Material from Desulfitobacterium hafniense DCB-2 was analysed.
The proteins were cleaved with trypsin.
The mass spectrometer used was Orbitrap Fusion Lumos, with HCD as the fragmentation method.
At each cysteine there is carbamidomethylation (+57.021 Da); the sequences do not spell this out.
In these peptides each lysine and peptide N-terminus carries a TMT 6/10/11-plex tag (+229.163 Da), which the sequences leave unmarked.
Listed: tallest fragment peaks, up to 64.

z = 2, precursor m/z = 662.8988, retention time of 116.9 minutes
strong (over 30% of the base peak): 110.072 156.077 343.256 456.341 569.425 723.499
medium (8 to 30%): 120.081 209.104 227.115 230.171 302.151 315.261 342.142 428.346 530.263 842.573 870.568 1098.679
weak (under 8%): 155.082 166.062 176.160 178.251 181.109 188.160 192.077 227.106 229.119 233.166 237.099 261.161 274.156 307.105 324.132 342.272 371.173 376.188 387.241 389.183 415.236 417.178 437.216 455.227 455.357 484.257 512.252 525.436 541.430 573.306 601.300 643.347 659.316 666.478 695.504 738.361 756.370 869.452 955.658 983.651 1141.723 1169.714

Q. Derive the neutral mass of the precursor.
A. Neutral mass: 1323.783 Da; formula: (m/z − 1.00728) × 2.

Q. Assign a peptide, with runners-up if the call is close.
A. LILPGFIDAH
Confidence in the match: 0.99

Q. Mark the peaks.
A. y1 +H (156.077); y2 +A (227.115); y3 +D (342.142); y4 +I (455.227); y6 +GF (659.316); y7 +P (756.370); y8 +L (869.452); b1 +L (343.256); b2 +I (456.341); b3 +L (569.425); b4 +P (666.478); b5 +G (723.499); b6 +F (870.568); b7 +I (983.651); b8 +D (1098.679); b9 +A (1169.714); y2-H2O (209.104); y3-H2O (324.132); y4-H2O (437.216); y7-H2O (738.361); a1 (315.261); a2 (428.346); a3 (541.430); a5 (695.504); a6 (842.573); a7 (955.658); a9 (1141.723); internal PG (155.082); internal ID (229.119); internal FI-CO (233.166); internal FI (261.161); internal PGF (302.151); internal FID (376.188); internal LPGF (415.236); internal PGFID (530.263); internal PGFIDA (601.300); immonium H (110.072); immonium F (120.081); cleaved tag (230.171)